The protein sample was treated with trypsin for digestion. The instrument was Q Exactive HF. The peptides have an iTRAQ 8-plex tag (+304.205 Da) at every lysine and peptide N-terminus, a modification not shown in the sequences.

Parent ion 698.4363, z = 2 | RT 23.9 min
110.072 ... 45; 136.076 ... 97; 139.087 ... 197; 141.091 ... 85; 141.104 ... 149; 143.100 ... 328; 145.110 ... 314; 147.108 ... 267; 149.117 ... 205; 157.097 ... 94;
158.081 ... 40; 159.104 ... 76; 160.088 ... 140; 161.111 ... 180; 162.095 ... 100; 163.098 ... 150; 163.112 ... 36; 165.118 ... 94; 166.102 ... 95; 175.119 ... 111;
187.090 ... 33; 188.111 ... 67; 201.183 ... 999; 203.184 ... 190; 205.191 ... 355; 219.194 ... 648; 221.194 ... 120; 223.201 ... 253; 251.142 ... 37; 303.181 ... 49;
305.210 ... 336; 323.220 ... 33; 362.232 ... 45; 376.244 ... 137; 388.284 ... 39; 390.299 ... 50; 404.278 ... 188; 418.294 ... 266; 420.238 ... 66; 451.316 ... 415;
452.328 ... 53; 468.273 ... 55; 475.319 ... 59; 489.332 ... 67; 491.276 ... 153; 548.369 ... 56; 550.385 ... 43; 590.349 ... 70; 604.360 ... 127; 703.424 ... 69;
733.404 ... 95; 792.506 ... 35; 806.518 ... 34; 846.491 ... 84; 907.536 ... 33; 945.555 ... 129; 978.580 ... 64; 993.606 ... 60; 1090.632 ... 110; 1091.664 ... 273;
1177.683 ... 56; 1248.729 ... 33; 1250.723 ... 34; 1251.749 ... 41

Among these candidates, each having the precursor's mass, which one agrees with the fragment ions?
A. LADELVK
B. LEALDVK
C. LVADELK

Candidate A.

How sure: 99%
Annotated peaks:
451.316  y1 +K
550.385  y2 +V
792.506  y4 +EL
907.536  y5 +D
978.580  y6 +A
418.294  b1 +L
489.332  b2 +A
604.360  b3 +D
733.404  b4 +E
846.491  b5 +L
945.555  b6 +V
390.299  a1
305.210  tag ion